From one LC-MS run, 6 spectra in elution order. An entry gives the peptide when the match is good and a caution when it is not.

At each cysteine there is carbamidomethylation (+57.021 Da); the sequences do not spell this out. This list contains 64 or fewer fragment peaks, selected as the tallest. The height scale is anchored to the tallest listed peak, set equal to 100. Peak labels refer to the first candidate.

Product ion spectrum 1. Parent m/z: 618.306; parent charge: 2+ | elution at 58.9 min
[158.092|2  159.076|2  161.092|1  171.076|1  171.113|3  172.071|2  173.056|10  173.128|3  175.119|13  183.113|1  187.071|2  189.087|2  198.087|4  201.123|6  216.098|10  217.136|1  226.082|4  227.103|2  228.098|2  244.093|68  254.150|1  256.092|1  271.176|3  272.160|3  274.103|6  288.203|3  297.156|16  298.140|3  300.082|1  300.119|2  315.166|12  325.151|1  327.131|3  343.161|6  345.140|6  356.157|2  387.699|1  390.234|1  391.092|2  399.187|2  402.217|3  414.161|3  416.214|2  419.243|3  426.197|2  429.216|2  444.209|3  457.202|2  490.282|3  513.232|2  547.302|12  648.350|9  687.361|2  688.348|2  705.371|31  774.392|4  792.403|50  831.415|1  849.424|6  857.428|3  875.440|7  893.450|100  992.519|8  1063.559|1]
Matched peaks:
y(1)-NH3	158.092
GT internal	159.076
TS-CO internal	161.092
TS-H2O internal	171.076
AV internal	171.113
b(2)	173.056
VT-CO internal	173.128
y(1)	175.119
VT-H2O internal	183.113
DA internal	187.071
TS internal	189.087
VT internal	201.123
a(3)	216.098
b(3)-H2O	226.082
b(3)	244.093
AVT-H2O internal	254.150
y(2)-NH3	271.176
AVT internal	272.160
y(2)	288.203
a(4)	315.166
b(4)-H2O	325.151
b(4)	343.161
y(8)-H2O 2+	387.699
y(3)-NH3	402.217
a(5)	416.214
y(3)	419.243
b(5)-H2O	426.197
b(5)	444.209
y(4)	490.282
b(6)-H2O	513.232
y(5)	547.302
y(6)	648.350
y(7)-H2O	687.361
y(7)-NH3	688.348
y(7)	705.371
y(8)-H2O	774.392
y(8)	792.403
y(9)-H2O	875.440
y(9)	893.450
y(10)	992.519
y(11)	1063.559
Assignment: GDAVTSGTGAMLR, confident
From protein: DUF2155 domain-containing protein (SPO1008, Q5LUP5)
Protein positions: 19-31

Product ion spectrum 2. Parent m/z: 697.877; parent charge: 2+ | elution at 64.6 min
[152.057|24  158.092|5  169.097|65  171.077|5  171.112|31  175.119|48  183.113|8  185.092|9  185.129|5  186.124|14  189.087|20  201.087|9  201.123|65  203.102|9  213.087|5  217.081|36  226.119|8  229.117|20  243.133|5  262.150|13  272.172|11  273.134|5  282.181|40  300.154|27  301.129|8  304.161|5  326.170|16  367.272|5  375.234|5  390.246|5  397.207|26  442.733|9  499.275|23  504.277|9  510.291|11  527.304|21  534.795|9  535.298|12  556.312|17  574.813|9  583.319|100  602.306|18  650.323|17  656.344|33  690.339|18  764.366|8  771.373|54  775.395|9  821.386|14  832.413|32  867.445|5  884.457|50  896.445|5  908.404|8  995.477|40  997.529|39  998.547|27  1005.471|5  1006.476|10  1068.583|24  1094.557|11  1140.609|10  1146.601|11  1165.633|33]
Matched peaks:
y(1)-NH3	158.092
PA internal	169.097
y(1)	175.119
AL internal	185.129
a(2)	201.123
b(2)	229.117
y(2)	262.150
LPA internal	282.181
b(3)	326.170
y(3)	390.246
b(4)	397.207
y(7) 2+	442.733
y(8) 2+	499.275
b(5)	510.291
y(4)	527.304
y(9) 2+	534.795
y(9) 2+ M+1	535.298
y(10) 2+	583.319
y(5)	656.344
y(6)	771.373
b(8)	867.445
y(7)	884.457
y(9)	1068.583
y(10)	1165.633
Assignment: DLPALIDEHKSR as its M+1 isotope, confident
From protein: Alanine--tRNA ligase (alaS, Q5LRU1)
Protein positions: 801-812

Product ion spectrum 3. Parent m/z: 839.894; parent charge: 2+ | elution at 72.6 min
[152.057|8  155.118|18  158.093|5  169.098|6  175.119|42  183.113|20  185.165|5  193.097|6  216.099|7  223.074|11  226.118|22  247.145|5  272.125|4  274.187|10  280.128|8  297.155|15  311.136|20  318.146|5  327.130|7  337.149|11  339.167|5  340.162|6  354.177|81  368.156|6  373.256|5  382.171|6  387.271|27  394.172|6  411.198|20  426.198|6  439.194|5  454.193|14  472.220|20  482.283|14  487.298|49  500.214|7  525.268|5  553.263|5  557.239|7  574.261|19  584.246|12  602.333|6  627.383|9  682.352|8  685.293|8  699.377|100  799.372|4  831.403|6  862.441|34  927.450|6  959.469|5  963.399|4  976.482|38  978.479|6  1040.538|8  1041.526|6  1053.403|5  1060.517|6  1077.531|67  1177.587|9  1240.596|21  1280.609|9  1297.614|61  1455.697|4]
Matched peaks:
y(1)-NH3	158.093
y(1)	175.119
TN internal	216.099
y(2)	274.187
N[Ammonia-loss]GVG internal	311.136
PDN internal	327.130
a(5)	354.177
y(3)	373.256
b(5)	382.171
a(6)	411.198
PDNV internal	426.198
b(6)	439.194
y(4)	487.298
PDNVV internal	525.268
b(7)-H2O	584.246
y(6)-NH3	682.352
b(8)-H2O	685.293
y(6)	699.377
y(7)	862.441
y(8)	976.482
y(9)	1077.531
y(10)	1240.596
y(11)	1297.614
Assignment: GAN[Ammonia-loss]GVGYTNYPDNVVR, leaning

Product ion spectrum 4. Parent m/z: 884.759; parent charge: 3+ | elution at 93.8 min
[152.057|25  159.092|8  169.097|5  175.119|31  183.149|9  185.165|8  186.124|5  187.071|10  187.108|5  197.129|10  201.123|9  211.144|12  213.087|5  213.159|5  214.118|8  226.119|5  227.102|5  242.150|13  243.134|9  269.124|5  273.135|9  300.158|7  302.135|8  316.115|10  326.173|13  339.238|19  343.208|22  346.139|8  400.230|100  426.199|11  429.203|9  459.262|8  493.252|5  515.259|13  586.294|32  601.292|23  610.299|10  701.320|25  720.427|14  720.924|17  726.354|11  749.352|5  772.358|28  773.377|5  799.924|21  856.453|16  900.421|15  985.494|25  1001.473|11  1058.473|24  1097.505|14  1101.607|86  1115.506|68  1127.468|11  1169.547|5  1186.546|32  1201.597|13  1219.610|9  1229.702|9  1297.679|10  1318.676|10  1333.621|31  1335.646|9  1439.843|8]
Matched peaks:
PA internal	169.097
y(1)	175.119
AD internal	187.071
SV internal	187.108
GPA internal	226.119
b(3)	242.150
LE internal	243.134
b(6) 2+	300.158
y(3)	343.208
y(4)	400.230
b(10) 2+	493.252
y(5)	515.259
y(6)	586.294
b(12)-H2O 2+	601.292
b(12) 2+	610.299
y(7)	701.320
y(8)	772.358
b(9)	856.453
y(9)	900.421
b(10)	985.494
y(10)	1001.473
y(11)	1058.473
y(12)-H2O	1097.505
y(12)	1115.506
y(13)	1186.546
b(12)-H2O	1201.597
b(12)	1219.610
b(13)	1318.676
y(14)	1333.621
Assignment: AAVDKNSGLEFSVFAGGTQADADGPAR as its M+1 isotope, confident
From protein: TRAP dicarboxylate transporter, DctP subunit (SPO3693, Q5LM71)
Protein positions: 277-303

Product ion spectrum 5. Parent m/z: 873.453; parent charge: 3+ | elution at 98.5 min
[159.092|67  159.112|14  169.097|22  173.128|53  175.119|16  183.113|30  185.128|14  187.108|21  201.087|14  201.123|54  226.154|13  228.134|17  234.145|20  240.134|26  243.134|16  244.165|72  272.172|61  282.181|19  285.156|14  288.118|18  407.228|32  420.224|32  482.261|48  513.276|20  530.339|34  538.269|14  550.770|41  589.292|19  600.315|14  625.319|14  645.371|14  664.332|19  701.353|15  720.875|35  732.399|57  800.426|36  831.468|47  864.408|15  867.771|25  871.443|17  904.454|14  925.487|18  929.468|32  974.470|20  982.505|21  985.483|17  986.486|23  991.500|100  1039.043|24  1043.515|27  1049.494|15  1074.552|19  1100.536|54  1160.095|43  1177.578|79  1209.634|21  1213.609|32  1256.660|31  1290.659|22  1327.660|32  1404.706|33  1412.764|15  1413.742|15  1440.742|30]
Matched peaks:
immonium W	159.092
VS-CO internal	159.112
VS-H2O internal	169.097
TV-CO internal	173.128
TV-H2O internal	183.113
VS internal	187.108
TV internal	201.123
LN internal	228.134
NGL internal	285.156
y(7)-H2O 2+	407.228
b(4)	513.276
y(4)	530.339
b(10) 2+	550.770
y(9) 2+	589.292
b(5)	600.315
y(5)	645.371
b(12) 2+	664.332
b(6)	701.353
b(13) 2+	720.875
y(6)	732.399
b(7)	800.426
y(7)	831.468
b(8)	929.468
y(8)-NH3	974.470
y(8)	991.500
b(9)	1043.515
b(10)	1100.536
y(9)	1177.578
b(11)	1213.609
y(10)	1290.659
b(12)	1327.660
y(11)	1404.706
b(13)	1440.742
Assignment: IRQDSTVENGLNLWCVSDNLRK as its M+1 isotope, fairly confident
From protein: Aspartate-semialdehyde dehydrogenase (asd, Q5LM52)
Protein positions: 298-319

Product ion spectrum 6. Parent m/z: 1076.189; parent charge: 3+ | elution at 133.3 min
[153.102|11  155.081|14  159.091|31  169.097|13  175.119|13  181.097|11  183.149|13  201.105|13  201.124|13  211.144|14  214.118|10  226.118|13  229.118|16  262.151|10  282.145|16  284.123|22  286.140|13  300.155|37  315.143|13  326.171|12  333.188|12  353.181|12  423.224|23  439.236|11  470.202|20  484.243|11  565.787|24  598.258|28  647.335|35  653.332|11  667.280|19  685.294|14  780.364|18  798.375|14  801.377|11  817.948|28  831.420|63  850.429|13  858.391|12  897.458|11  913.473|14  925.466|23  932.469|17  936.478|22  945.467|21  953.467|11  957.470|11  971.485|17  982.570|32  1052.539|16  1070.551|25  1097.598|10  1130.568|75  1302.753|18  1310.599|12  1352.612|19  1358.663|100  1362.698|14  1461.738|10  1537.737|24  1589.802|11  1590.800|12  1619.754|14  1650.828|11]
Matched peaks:
b(2)-H2O	153.102
immonium W	159.091
PSP internal	282.145
PGE internal	284.123
b(3)	286.140
PTT internal	300.155
LPMP internal	439.236
PGEW internal	470.202
PTTPS internal	484.243
y(11) 2+	565.787
y(6)	647.335
b(7)	801.377
y(8)	831.420
b(8)	858.391
y(9)	932.469
b(9)-H2O	953.467
b(9)	971.485
b(10)-H2O	1052.539
b(10)	1070.551
y(11)	1130.568
y(13)	1358.663
Assignment: IGDWTLDGLVPGEWQ[Deamidated]SLPMPTTPSPSTSQK, leaning; else IGDWTLDGLVPGEWQSLPMPTTPSPSTSQK as its M+1 isotope, doubtful
A deamidated peptide is hard to tell from a heavier isotope of the unmodified one.
From protein: Pseudouridine synthase (SPO2124, Q5LRK3)
Protein positions: 166-195

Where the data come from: Species in the dataset: Alteromonas macleodii and Ruegeria pomeroyi DSS-3. The peptides come from proteins digested with trypsin. Spectrometer: Orbitrap Fusion.